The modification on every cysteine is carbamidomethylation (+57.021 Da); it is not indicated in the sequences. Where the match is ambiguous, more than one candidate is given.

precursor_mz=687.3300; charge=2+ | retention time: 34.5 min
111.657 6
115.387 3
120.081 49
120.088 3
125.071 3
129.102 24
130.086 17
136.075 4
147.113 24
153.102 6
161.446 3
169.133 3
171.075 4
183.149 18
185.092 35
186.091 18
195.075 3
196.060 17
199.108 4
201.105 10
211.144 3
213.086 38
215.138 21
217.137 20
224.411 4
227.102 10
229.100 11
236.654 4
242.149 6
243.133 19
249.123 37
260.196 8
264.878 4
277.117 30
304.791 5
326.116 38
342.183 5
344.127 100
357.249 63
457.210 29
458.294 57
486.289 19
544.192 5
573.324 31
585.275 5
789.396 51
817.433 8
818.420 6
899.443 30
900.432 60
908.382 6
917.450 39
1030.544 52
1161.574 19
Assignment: DPMLQTDDTPIK
P(correct): 0.99
Other contenders: none close
PTMs: none
Elemental formula: C58H96N14O22S
Precursor mass error: -6.5 ppm
Share of listed intensity explained: 71%
Bond coverage: 9 of 11
Source protein: Ubiquitin carboxyl-terminal hydrolase MINDY-3 (MINDY3, Q9H8M7)
Protein positions: 411-422
Protein's organism: Homo sapiens
Precursor neutral mass: 1372.645 Da
Order not fixed by the main ion series: D1-P2, T6-D7
Assigned peaks:
147.113 y(1)
260.196 y(2)
357.249 y(3)
458.294 y(4)
573.324 y(5)
789.396 y(7)
917.450 y(8)
1030.544 y(9)
1161.574 y(10)
213.086 b(2)
344.127 b(3)
457.210 b(4)
585.275 b(5)
129.102 y(1)-18
130.086 y(1)-17
899.443 y(8)-18
900.432 y(8)-17
195.075 b(2)-18
326.116 b(3)-18
185.092 a(2)
183.149 internal PI-28
199.108 internal TP
201.105 internal PM-28
211.144 internal PI
229.100 internal PM
242.149 internal LQ
342.183 internal PML

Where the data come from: Derived from Homo sapiens. Fragmentation was carried out by HCD.